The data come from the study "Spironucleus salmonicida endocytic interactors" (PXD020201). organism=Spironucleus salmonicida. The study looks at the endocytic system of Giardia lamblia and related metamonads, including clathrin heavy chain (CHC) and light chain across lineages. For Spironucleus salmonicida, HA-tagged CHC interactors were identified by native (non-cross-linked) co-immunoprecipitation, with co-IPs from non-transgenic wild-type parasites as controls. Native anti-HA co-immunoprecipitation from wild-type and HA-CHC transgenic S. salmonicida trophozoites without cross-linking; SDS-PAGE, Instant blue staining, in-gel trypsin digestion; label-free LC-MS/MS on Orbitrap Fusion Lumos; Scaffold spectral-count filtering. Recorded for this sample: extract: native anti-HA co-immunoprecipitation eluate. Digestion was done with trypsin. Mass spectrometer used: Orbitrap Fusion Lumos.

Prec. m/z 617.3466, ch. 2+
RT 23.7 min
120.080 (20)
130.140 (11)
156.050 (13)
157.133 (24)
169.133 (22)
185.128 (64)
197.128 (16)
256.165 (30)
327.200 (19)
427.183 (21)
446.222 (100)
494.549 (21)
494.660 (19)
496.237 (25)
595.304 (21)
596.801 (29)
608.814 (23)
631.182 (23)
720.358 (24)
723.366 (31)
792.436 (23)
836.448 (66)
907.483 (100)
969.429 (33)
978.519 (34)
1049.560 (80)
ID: LAAAAIQVYGEK (confidence 0.99)
Modifications: none
Elemental formula: C56H92N14O17
Error: +1.7 ppm
Bond coverage: 7 of 11
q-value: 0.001
Protein match: Metallo-beta-lactamase superfamily protein (SS50377_19125, V6LB04)
Protein positions: 105-116
Stretches of unproven order: L1-A2, Y9-K12
Assigned peaks: a2 (157.133); b2 (185.128); b3 (256.165); b4 (327.200); y4 (496.237); y5 (595.304); y6 (723.366); y7 (836.448); y8 (907.483); y9 (978.519); y10 (1049.560)